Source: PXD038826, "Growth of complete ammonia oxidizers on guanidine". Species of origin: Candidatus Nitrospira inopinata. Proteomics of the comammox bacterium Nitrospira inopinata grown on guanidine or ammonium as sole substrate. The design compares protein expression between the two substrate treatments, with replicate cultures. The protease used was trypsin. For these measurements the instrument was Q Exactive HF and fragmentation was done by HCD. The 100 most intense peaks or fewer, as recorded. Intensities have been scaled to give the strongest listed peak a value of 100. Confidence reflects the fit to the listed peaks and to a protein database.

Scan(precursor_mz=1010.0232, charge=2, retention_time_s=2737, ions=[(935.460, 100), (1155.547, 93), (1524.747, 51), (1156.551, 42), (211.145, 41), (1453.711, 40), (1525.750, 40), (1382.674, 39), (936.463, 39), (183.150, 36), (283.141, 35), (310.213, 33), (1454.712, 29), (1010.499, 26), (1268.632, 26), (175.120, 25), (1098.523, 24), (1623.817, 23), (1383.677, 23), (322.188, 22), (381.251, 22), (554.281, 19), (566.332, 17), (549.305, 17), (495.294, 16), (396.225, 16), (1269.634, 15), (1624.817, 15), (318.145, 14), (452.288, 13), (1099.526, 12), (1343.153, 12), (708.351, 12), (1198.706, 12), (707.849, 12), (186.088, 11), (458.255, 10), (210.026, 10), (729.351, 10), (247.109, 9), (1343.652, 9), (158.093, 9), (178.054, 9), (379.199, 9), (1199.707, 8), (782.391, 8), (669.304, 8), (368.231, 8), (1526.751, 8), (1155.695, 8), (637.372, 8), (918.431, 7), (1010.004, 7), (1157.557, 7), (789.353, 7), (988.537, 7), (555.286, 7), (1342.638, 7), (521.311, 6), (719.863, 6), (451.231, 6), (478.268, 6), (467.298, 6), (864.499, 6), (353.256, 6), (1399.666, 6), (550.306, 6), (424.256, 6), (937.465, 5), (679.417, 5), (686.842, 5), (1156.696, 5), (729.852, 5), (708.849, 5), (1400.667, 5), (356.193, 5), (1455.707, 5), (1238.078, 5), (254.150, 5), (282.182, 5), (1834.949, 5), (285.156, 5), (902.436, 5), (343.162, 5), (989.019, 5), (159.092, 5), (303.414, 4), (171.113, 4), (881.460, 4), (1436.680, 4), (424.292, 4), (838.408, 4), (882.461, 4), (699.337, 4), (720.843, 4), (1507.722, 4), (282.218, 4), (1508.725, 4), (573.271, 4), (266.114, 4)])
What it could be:
#1 NAPIVAANLGYPSSNVEFR [secure, 99%]
PTMs: none
Molecular formula: C90H139N25O28
Theoretical neutral mass: 2018.0221 Da
Mass error: +4.8 ppm
Intensity explained: 76%
Cleavages seen: 14 of 18
Protein: Arsenite methyltransferase (NITINOP_1518, A0A0S4KT54)
Location: 105-123
Precursor neutral mass: 2018.032 Da
Order taken from the database: N1-A2, S13-V16
Marked peaks: [(158.093, "a2"), (171.113, "int(VA)"), (175.120, "y1"), (183.150, "int(PI-CO)"), (186.088, "b2"), (211.145, "int(PI)"), (266.114, "b3-NH3"), (282.182, "int(API)"), (283.141, "b3"), (285.156, "int(NLG)"), (310.213, "int(PIV)"), (318.145, "int(GYP)"), (322.188, "y2"), (343.162, "int(NVE)"), (356.193, "int(VAAN)"), (368.231, "a4"), (379.199, "b4-NH3"), (381.251, "int(APIV)"), (396.225, "b4"), (451.231, "y3"), (452.288, "int(PIVAA)"), (467.298, "a5"), (478.268, "b5-NH3"), (495.294, "b5"), (549.305, "b6-NH3"), (550.306, "b6-NH3 isotope"), (566.332, "b6"), (637.372, "b7"), (838.408, "y7"), (864.499, "b9"), (918.431, "y8-NH3"), (935.460, "y8"), (936.463, "y8 isotope"), (937.465, "y8 2nd isotope"), (1098.523, "y9"), (1099.526, "y9 isotope"), (1155.547, "y10"), (1156.551, "y10 isotope"), (1157.557, "y10 2nd isotope"), (1268.632, "y11"), (1269.634, "y11 isotope"), (1382.674, "y12"), (1383.677, "y12 isotope"), (1436.680, "y13-NH3"), (1453.711, "y13"), (1454.712, "y13 isotope"), (1455.707, "y13 2nd isotope"), (1507.722, "y14-NH3"), (1508.725, "y14-NH3 isotope"), (1524.747, "y14"), (1525.750, "y14 isotope"), (1526.751, "y14 2nd isotope"), (1623.817, "y15"), (1624.817, "y15 isotope")]